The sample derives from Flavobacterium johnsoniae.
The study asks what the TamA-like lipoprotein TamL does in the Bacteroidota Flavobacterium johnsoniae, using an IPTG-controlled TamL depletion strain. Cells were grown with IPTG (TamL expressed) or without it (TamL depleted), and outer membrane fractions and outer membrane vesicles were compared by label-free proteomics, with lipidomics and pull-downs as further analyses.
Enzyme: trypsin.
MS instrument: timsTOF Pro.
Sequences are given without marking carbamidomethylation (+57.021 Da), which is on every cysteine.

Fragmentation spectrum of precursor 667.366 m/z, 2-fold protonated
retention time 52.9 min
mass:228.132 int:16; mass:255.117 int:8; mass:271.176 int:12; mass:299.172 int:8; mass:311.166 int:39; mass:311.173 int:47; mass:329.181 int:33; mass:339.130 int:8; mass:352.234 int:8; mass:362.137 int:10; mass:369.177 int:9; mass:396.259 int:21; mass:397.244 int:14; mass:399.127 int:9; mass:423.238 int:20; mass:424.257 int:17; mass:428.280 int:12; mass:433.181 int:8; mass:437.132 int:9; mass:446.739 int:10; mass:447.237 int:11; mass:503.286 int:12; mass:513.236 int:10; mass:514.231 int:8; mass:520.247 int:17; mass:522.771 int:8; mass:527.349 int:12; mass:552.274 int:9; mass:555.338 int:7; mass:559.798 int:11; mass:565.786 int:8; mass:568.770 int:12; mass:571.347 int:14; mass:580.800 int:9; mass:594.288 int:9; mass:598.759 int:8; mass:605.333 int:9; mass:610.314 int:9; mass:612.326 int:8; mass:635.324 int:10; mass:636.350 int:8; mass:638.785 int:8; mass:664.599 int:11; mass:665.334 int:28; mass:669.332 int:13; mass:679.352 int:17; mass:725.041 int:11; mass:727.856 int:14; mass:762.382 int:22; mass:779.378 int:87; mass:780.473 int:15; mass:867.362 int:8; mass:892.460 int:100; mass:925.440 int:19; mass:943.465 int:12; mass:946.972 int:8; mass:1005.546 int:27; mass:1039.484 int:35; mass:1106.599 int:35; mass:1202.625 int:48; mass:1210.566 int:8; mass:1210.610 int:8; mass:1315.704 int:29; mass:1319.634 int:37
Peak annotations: y7 (892.460), y6 (779.378), y10-H2O (1202.625), b3-H2O (311.173), y9 (1106.599), b3 (329.181), y5 (665.334), y8 (1005.546), y3 (423.238), b4-H2O (424.257), b2 (228.132), y8^2 (503.286), y7^2 iso1 (447.237), y7^2 (446.739)
Peptide call: INTIINNQFTR, probability 0.99
Modified residues: none; Monoisotopic mass: 1332.7150 Da; Matched intensity: 44%; Bonds covered: 6 of 10; Taxon: Flavobacterium johnsoniae; Neutral mass: 1332.717 Da; Order not fixed by the main ion series: I1-N2, N7-Q8, F9-R11